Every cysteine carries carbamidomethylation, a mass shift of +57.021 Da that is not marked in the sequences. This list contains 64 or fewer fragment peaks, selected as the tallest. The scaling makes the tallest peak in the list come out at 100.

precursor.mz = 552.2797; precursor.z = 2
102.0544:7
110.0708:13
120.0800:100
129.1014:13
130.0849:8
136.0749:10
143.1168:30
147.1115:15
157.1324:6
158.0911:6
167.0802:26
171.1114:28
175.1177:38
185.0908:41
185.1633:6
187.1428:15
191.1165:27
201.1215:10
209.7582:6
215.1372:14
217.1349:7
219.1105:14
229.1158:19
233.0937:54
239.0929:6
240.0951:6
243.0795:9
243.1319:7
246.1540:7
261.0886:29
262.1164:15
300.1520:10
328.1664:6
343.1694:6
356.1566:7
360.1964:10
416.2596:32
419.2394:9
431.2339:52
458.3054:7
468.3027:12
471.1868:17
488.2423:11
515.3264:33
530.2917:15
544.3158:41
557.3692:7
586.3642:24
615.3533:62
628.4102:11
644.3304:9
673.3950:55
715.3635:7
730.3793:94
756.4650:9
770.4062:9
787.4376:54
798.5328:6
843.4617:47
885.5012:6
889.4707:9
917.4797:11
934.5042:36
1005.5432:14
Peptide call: EMIDALANAR
Certainty: low
Not ruled out: EMLDALANAR (low)
These differ only by I and L, which have the same mass.
Measured neutral mass: 1102.545 Da
Matched peaks, taking the likeliest candidate: 102.05 is a(1); 158.09 is y(1)-NH3; 175.12 is y(1); 233.09 is a(2); 243.08 is b(2)-H2O; 246.15 is y(2); 261.09 is b(2); 300.15 is IDA internal; 343.17 is y(3)-NH3; 360.20 is y(3); 431.23 is y(4); 471.19 is b(4)-H2O; 544.32 is y(5); 615.35 is y(6); 730.38 is y(7); 843.46 is y(8)

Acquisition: Digested with trypsin. Spectra were acquired on Q Exactive HF-X.